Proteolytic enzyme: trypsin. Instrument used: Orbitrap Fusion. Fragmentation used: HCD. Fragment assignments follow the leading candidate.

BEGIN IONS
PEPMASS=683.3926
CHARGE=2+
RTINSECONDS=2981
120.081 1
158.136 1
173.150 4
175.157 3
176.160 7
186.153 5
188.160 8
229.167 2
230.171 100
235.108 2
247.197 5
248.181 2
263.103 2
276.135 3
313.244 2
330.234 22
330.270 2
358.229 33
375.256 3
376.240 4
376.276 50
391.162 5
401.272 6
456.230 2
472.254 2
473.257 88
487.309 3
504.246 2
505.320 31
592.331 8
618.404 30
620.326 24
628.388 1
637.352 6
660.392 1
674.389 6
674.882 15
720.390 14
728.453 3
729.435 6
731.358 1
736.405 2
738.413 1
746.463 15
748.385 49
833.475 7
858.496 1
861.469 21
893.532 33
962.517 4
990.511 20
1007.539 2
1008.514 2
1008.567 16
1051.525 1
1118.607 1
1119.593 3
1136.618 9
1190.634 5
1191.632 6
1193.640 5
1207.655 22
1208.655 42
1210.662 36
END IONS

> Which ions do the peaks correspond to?
m/z 120.081: imm F
m/z 230.171: whole tag
m/z 235.108: int DF-CO
m/z 263.103: int DF
m/z 276.135: int FQ
m/z 330.234: a1
m/z 358.229: b1
m/z 376.276: y1
m/z 391.162: int DFQ
m/z 456.230: b2-NH3
m/z 473.257: b2
m/z 487.309: y2-H2O
m/z 504.246: int DFQL
m/z 505.320: y2
m/z 592.331: a3
m/z 618.404: y3
m/z 620.326: b3
m/z 674.389: precursor-H2O^2
m/z 674.882: precursor-NH3^2
m/z 720.390: a4
m/z 728.453: y4-H2O
m/z 729.435: y4-NH3
m/z 731.358: b4-NH3
m/z 746.463: y4
m/z 748.385: b4
m/z 833.475: a5
m/z 861.469: b5
m/z 893.532: y5
m/z 962.517: a6
m/z 990.511: b6
m/z 1008.567: y6

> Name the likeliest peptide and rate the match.
1) [+229.1629]-QDFQLEK[+229.1629] (confidence 0.99)